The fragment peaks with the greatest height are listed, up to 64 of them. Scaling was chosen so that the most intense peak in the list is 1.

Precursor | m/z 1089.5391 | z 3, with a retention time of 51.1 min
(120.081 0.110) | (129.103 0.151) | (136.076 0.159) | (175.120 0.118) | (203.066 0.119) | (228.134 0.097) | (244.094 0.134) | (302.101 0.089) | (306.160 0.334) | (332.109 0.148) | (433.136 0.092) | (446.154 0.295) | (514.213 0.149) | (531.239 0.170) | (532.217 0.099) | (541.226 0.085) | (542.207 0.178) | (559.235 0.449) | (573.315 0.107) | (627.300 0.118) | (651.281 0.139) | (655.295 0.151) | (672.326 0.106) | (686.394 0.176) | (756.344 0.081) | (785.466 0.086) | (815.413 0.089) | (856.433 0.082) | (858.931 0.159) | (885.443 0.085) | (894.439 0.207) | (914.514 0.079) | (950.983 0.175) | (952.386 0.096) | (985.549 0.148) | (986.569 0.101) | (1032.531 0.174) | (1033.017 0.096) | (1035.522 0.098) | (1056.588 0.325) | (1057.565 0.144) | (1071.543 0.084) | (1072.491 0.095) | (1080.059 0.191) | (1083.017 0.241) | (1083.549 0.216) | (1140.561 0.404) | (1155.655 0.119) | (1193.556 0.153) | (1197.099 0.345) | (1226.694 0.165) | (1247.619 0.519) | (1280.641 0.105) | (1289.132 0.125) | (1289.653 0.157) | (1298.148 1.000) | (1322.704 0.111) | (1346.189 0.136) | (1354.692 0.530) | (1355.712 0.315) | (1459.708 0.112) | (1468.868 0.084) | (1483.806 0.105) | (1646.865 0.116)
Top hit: SDENLLTTLDTYLASGIH[Oxidation]IGTQQKTEDMR
Match probability: 0.95
PTMs: oxidation on H18; Theoretical neutral mass: 3265.5773 Da; Precursor mass error: +5.6 ppm; Cleavages seen: 19 of 28; Protein match: Small ribosomal subunit protein uS2 (rps2, Q6LZG2); Position in protein: 2-30; Measured neutral mass: 3265.595 Da; Order taken from the database: S1-D2, G16-I17, H18-I19, G20-K24, T25-D27
Fragment assignments: imm(Y) = 136.076, y1 = 175.120, b2 = 203.066, int NL = 228.134, int EN = 244.094, y2 = 306.160, b3 = 332.109, b4 = 446.154, a5 = 531.239, y4-H2O = 532.217, b5-H2O = 541.226, b5-NH3 = 542.207, b5 = 559.235, y5 = 651.281, b6-NH3 = 655.295, b6 = 672.326, b7-NH3 = 756.344, y14++ = 815.413, y15++ = 858.931, y16-H2O++ = 885.443, y16++ = 894.439, y17++ = 950.983, y18++ = 1032.531, y19++ = 1083.017, p-H2O+++ = 1083.549, y20++ = 1140.561, y10 = 1193.556, y21++ = 1197.099, y22++ = 1247.619, y23-H2O++ = 1289.132, y23++ = 1298.148, y24-NH3++ = 1346.189, y24++ = 1354.692, y12 = 1459.708

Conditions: Species in the dataset: Nitratidesulfovibrio vulgaris str. Hildenborough and Methanococcus maripaludis S2. Digestion enzyme: trypsin. Recorded with HCD fragmentation (instrument: Orbitrap Exploris 480).